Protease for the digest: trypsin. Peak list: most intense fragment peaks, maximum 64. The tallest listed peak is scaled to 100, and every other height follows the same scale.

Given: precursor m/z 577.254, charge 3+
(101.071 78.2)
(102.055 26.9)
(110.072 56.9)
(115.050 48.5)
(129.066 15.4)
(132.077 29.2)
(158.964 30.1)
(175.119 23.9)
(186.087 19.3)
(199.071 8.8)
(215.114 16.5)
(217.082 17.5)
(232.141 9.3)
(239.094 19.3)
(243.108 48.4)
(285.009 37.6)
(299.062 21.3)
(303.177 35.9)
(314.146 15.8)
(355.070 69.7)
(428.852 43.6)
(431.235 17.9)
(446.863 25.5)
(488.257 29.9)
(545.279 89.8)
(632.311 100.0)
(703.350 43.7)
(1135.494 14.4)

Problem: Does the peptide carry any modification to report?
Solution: No, none.

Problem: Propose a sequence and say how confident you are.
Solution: GGQAGSHSESEASGGQAGR (confidence 0.99)

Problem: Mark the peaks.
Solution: 175.12 is y1, 232.14 is y2, 303.18 is y3, 431.24 is y4, 488.26 is y5, 545.28 is y6, 632.31 is y7, 703.35 is y8, 1135.49 is y12, 115.05 is b2, 243.11 is b3, 314.15 is b4, 215.11 is a3, 129.07 is int. AG, 186.09 is int. GQ, 199.07 is int. SE-H2O, 217.08 is int. SE, 101.07 is imm(Q), 102.06 is imm(E), 110.07 is imm(H)

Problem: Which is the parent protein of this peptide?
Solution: Profilaggrin (Q99053), residues 60 to 78 (other genes whose proteins hold it: 1).

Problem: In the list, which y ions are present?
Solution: y1, y2, y3, y4, y5, y6, y7, y8 and y12.